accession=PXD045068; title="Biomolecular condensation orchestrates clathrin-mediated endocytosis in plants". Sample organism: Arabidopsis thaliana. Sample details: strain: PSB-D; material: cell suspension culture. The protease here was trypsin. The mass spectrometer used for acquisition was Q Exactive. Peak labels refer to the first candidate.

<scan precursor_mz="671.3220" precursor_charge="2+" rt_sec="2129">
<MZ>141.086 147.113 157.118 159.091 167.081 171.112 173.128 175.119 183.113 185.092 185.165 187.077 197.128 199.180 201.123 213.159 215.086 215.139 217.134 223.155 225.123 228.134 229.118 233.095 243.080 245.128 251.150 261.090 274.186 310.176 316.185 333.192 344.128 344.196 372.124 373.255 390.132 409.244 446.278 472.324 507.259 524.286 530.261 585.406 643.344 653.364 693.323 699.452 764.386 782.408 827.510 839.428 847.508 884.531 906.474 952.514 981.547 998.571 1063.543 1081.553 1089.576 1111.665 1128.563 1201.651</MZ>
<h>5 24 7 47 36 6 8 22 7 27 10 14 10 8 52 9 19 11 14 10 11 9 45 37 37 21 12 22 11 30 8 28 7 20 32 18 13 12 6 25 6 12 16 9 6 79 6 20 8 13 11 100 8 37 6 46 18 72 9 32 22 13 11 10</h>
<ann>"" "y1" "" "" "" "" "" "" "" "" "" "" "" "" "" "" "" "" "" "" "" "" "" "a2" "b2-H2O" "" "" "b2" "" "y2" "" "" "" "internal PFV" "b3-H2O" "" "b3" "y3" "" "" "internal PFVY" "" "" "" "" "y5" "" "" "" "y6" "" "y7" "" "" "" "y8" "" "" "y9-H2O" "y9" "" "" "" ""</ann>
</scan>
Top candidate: EMELGEPFVYK
Estimated confidence: very high, 99%
Error: -2.1 ppm
Explained intensity: 39%
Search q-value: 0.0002
Observed mass: 1340.629 Da